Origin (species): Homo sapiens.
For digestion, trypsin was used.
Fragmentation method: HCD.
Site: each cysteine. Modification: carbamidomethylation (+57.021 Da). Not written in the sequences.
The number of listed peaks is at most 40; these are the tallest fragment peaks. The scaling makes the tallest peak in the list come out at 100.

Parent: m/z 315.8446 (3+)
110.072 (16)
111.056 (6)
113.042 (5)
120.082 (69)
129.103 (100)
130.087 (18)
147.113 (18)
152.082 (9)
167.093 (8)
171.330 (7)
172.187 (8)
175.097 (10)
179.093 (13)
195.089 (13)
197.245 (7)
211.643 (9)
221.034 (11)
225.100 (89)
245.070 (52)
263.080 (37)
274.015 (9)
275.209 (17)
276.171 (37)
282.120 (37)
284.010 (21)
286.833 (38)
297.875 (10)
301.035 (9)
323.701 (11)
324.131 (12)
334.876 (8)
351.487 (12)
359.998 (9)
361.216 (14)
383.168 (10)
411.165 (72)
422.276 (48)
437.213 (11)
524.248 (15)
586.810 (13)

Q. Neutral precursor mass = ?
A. That works out to 944.512 Da: (m/z − 1.00728) × 3.

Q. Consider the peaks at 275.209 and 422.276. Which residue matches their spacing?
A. Gap of 147.067 observed, consistent with residue mass 147.068 for phenylalanine (F).

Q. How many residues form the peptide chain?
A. Its length is 8 residues.

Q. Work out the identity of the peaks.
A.
y1 147.113
y2 275.209
y3 422.276
y3^2 211.643
y6^2 361.216
y7^3 286.833
b2 225.100
b3 282.120
b4 411.165
b5 524.248
y1-H2O 129.103
y1-NH3 130.087
y5-H2O^2 323.701
a4 383.168
internal-HG-CO 167.093
internal-HG 195.089
internal-FK 276.171
internal-HGE 324.131
internal-HGEI 437.213
imm. H 110.072
imm. F 120.082

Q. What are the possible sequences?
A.
1. SHGEIFKK	almost certain